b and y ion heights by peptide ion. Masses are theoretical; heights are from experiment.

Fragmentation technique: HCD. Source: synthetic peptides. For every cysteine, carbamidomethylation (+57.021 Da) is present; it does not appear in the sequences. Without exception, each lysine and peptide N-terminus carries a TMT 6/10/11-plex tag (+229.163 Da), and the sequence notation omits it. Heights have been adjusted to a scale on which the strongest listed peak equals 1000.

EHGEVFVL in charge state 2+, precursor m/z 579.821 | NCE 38
{"mz": 132.102, "int": 20} y(1)
{"mz": 231.170, "int": 60} y(2)
{"mz": 341.672, "int": 1000} b(4) 2+
{"mz": 359.213, "int": 30} b(1)
{"mz": 391.206, "int": 700} b(5) 2+
{"mz": 464.740, "int": 40} b(6) 2+
{"mz": 496.272, "int": 60} b(2)
{"mz": 553.293, "int": 30} b(3)
{"mz": 682.336, "int": 230} b(4)
{"mz": 781.404, "int": 150} b(5)
{"mz": 928.473, "int": 60} b(6)

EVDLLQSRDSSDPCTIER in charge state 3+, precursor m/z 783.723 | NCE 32
{"mz": 175.119, "int": 90} y(1)
{"mz": 359.213, "int": 30} b(1)
{"mz": 458.281, "int": 10} b(2)
{"mz": 573.308, "int": 130} b(3)
{"mz": 585.838, "int": 20} b(8) 2+
{"mz": 643.351, "int": 50} b(9) 2+
{"mz": 686.392, "int": 50} b(4)
{"mz": 730.383, "int": 10} b(11) 2+
{"mz": 775.377, "int": 600} y(6)
{"mz": 787.897, "int": 1000} b(12) 2+
{"mz": 799.476, "int": 40} b(5)
{"mz": 888.931, "int": 80} y(15) 2+
{"mz": 916.438, "int": 10} b(14) 2+
{"mz": 927.535, "int": 10} b(6)
{"mz": 966.962, "int": 10} b(15) 2+
{"mz": 995.979, "int": 10} y(17) 2+
{"mz": 1064.468, "int": 20} y(9)
{"mz": 1088.026, "int": 20} b(17) 2+

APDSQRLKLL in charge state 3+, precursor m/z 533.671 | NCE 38
{"mz": 245.186, "int": 20} y(2)
{"mz": 301.207, "int": 240} b(1)
{"mz": 436.318, "int": 10} y(5) 2+
{"mz": 442.743, "int": 70} b(6) 2+
{"mz": 500.347, "int": 20} y(6) 2+
{"mz": 513.287, "int": 610} b(3)
{"mz": 543.863, "int": 1000} y(7) 2+
{"mz": 600.319, "int": 60} b(4)
{"mz": 602.444, "int": 100} y(3)
{"mz": 649.903, "int": 260} y(9) 2+
{"mz": 715.528, "int": 100} y(4)
{"mz": 728.378, "int": 20} b(5)

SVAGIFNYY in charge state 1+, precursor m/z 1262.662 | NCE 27
{"mz": 317.202, "int": 80} b(1)
{"mz": 345.145, "int": 10} y(2)
{"mz": 416.271, "int": 260} b(2)
{"mz": 487.308, "int": 340} b(3)
{"mz": 544.329, "int": 410} b(4)
{"mz": 606.256, "int": 20} y(4)
{"mz": 657.413, "int": 1000} b(5)
{"mz": 804.482, "int": 610} b(6)
{"mz": 847.398, "int": 20} y(7)
{"mz": 918.525, "int": 730} b(7)
{"mz": 946.467, "int": 30} y(8)
{"mz": 1081.588, "int": 730} b(8)

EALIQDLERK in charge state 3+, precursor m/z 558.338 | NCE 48
{"mz": 266.692, "int": 160} y(2) 2+
{"mz": 331.213, "int": 290} y(3) 2+
{"mz": 359.213, "int": 610} b(1)
{"mz": 376.276, "int": 470} y(1)
{"mz": 387.755, "int": 430} y(4) 2+
{"mz": 430.250, "int": 1000} b(2)
{"mz": 445.269, "int": 30} y(5) 2+
{"mz": 509.298, "int": 20} y(6) 2+
{"mz": 532.377, "int": 40} y(2)
{"mz": 543.334, "int": 980} b(3)
{"mz": 565.840, "int": 20} y(7) 2+
{"mz": 622.382, "int": 30} y(8) 2+
{"mz": 649.369, "int": 20} b(9) 2+
{"mz": 656.418, "int": 220} b(4)
{"mz": 657.901, "int": 50} y(9) 2+
{"mz": 784.477, "int": 50} b(5)
{"mz": 889.530, "int": 20} y(5)
{"mz": 899.504, "int": 160} b(6)
{"mz": 1017.589, "int": 30} y(6)
{"mz": 1130.673, "int": 30} y(7)
{"mz": 1141.630, "int": 30} b(8)

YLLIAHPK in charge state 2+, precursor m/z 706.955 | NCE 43
{"mz": 376.276, "int": 230} y(1)
{"mz": 393.234, "int": 400} b(1)
{"mz": 473.328, "int": 1000} y(2)
{"mz": 506.318, "int": 470} b(2)
{"mz": 610.387, "int": 50} y(3)
{"mz": 619.402, "int": 480} b(3)
{"mz": 681.424, "int": 60} y(4)
{"mz": 732.486, "int": 270} b(4)
{"mz": 794.509, "int": 20} y(5)
{"mz": 803.523, "int": 210} b(5)
{"mz": 907.593, "int": 10} y(6)
{"mz": 940.582, "int": 20} b(6)

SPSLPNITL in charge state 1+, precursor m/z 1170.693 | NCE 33
{"mz": 233.150, "int": 10} y(2)
{"mz": 317.202, "int": 330} b(1)
{"mz": 346.234, "int": 10} y(3)
{"mz": 414.255, "int": 10} b(2)
{"mz": 501.287, "int": 410} b(3)
{"mz": 557.329, "int": 210} y(5)
{"mz": 614.371, "int": 1000} b(4)
{"mz": 670.413, "int": 30} y(6)
{"mz": 711.424, "int": 20} b(5)
{"mz": 825.467, "int": 250} b(6)
{"mz": 854.498, "int": 110} y(8)
{"mz": 938.551, "int": 200} b(7)
{"mz": 1039.599, "int": 90} b(8)

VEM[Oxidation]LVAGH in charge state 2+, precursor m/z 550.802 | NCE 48
{"mz": 156.077, "int": 1000} y(1)
{"mz": 213.098, "int": 330} y(2)
{"mz": 284.135, "int": 90} y(3)
{"mz": 329.239, "int": 270} b(1)
{"mz": 383.204, "int": 10} y(4)
{"mz": 458.281, "int": 830} b(2)
{"mz": 605.317, "int": 300} b(3)
{"mz": 718.401, "int": 70} b(4)
{"mz": 817.469, "int": 10} b(5)

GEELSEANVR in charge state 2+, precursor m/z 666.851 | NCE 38
{"mz": 175.119, "int": 1000} y(1)
{"mz": 274.187, "int": 111} y(2)
{"mz": 287.192, "int": 111} b(1)
{"mz": 388.230, "int": 222} y(3)
{"mz": 416.234, "int": 333} b(2)
{"mz": 459.267, "int": 667} y(4)
{"mz": 545.277, "int": 556} b(3)
{"mz": 658.361, "int": 1000} b(4)
{"mz": 675.342, "int": 222} y(6)
{"mz": 745.393, "int": 444} b(5)
{"mz": 788.426, "int": 333} y(7)
{"mz": 874.436, "int": 667} b(6)
{"mz": 917.469, "int": 333} y(8)
{"mz": 945.473, "int": 444} b(7)
{"mz": 1059.516, "int": 556} b(8)

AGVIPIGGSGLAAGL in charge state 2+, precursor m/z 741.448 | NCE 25
{"mz": 132.102, "int": 33} y(1)
{"mz": 189.123, "int": 111} y(2)
{"mz": 260.160, "int": 89} y(3)
{"mz": 301.207, "int": 22} b(1)
{"mz": 331.198, "int": 122} y(4)
{"mz": 444.282, "int": 11} y(5)
{"mz": 457.297, "int": 122} b(3)
{"mz": 501.303, "int": 22} y(6)
{"mz": 570.381, "int": 1000} b(4)
{"mz": 645.357, "int": 11} y(8)
{"mz": 702.378, "int": 44} y(9)
{"mz": 780.518, "int": 433} b(6)
{"mz": 837.540, "int": 122} b(7)
{"mz": 894.561, "int": 78} b(8)
{"mz": 912.515, "int": 167} y(11)
{"mz": 981.593, "int": 78} b(9)
{"mz": 1038.615, "int": 355} b(10)
{"mz": 1151.699, "int": 167} b(11)
{"mz": 1222.736, "int": 89} b(12)

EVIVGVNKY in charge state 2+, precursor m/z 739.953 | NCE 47
{"mz": 359.213, "int": 1000} b(1)
{"mz": 458.281, "int": 730} b(2)
{"mz": 539.339, "int": 70} y(2)
{"mz": 571.365, "int": 340} b(3)
{"mz": 653.382, "int": 70} y(3)
{"mz": 670.434, "int": 90} b(4)
{"mz": 727.455, "int": 120} b(5)
{"mz": 752.450, "int": 10} y(4)
{"mz": 809.472, "int": 50} y(5)
{"mz": 826.524, "int": 20} b(6)
{"mz": 908.540, "int": 20} y(6)

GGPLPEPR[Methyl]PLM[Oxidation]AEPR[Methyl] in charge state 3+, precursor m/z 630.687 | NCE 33
{"mz": 189.135, "int": 70} y(1)
{"mz": 286.187, "int": 1000} y(2)
{"mz": 287.192, "int": 160} b(1)
{"mz": 344.213, "int": 50} b(2)
{"mz": 422.223, "int": 30} y(7) 2+
{"mz": 486.267, "int": 10} y(4)
{"mz": 524.311, "int": 420} b(8) 2+
{"mz": 554.350, "int": 190} b(4)
{"mz": 555.808, "int": 730} y(9) 2+
{"mz": 633.302, "int": 10} y(5)
{"mz": 702.897, "int": 10} b(11) 2+
{"mz": 738.416, "int": 20} b(12) 2+
{"mz": 780.445, "int": 660} b(6)
{"mz": 802.435, "int": 10} y(14) 2+
{"mz": 802.937, "int": 400} b(13) 2+
{"mz": 843.439, "int": 50} y(7)

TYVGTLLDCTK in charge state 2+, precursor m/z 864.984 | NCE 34
{"mz": 331.218, "int": 730} b(1)
{"mz": 376.276, "int": 470} y(1)
{"mz": 477.323, "int": 210} y(2)
{"mz": 494.281, "int": 790} b(2)
{"mz": 593.350, "int": 640} b(3)
{"mz": 637.354, "int": 1000} y(3)
{"mz": 650.371, "int": 210} b(4)
{"mz": 699.879, "int": 10} y(10) 2+
{"mz": 751.419, "int": 290} b(5)
{"mz": 752.381, "int": 370} y(4)
{"mz": 864.503, "int": 890} b(6)
{"mz": 977.587, "int": 140} b(7)
{"mz": 978.549, "int": 160} y(6)
{"mz": 1079.597, "int": 90} y(7)
{"mz": 1092.614, "int": 330} b(8)
{"mz": 1136.618, "int": 370} y(8)
{"mz": 1235.687, "int": 150} y(9)
{"mz": 1252.645, "int": 40} b(9)
{"mz": 1353.692, "int": 20} b(10)
{"mz": 1398.750, "int": 110} y(10)

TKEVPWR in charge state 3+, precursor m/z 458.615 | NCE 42
{"mz": 175.119, "int": 560} y(1)
{"mz": 331.218, "int": 30} b(1)
{"mz": 344.742, "int": 120} b(2) 2+
{"mz": 361.198, "int": 30} y(2)
{"mz": 409.263, "int": 1000} b(3) 2+
{"mz": 458.251, "int": 200} y(3)
{"mz": 458.797, "int": 450} b(4) 2+
{"mz": 507.323, "int": 40} b(5) 2+
{"mz": 522.314, "int": 40} y(6) 2+
{"mz": 557.319, "int": 160} y(4)
{"mz": 686.362, "int": 50} y(5)
{"mz": 817.518, "int": 30} b(3)
{"mz": 916.587, "int": 20} b(4)